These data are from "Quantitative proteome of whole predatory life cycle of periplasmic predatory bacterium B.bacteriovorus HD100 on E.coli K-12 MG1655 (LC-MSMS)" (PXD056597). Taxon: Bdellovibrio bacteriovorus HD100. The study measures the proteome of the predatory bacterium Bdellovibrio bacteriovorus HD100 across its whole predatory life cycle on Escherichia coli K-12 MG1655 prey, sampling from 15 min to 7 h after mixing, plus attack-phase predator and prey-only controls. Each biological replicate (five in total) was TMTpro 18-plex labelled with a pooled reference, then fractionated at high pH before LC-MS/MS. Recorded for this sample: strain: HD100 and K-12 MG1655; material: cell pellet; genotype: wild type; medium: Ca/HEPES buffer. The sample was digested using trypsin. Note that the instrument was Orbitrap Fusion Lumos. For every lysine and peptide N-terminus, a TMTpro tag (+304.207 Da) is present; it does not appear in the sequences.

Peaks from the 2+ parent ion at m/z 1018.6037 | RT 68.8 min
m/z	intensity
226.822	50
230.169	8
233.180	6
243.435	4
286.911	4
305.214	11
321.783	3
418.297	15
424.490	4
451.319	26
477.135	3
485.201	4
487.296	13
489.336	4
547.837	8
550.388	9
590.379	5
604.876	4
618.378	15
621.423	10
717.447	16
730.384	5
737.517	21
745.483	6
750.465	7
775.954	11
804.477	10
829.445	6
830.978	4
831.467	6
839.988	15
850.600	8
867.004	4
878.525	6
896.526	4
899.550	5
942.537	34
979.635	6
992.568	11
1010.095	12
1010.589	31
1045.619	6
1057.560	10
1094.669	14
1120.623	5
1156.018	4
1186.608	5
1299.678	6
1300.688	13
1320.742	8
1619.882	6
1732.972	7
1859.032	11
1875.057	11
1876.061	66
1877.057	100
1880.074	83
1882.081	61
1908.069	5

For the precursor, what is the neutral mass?
Result 2035.193 Da; calc: (m/z − 1.00728) × 2.

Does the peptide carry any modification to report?
Negative.

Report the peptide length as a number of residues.
Length: 12 residues.

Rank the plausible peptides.
- KIEDLVNEQIAR, probability 0.99

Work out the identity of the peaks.
942.54 → y8
737.52 → b1
1094.67 → b4
487.30 → y4
1010.10 → prec-NH3(2+)
305.21 → intact tag
1057.56 → y9
850.60 → b2
1299.68 → y11
829.45 → y7
979.64 → b3
1186.61 → y10
730.38 → y6
830.98 → b9-NH3(2+)

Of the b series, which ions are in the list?
b1, b2, b3 and b4.

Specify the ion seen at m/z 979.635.
The m/z 979.635 peak is b3, meaning the first 3 residues (KIE), charge 1+.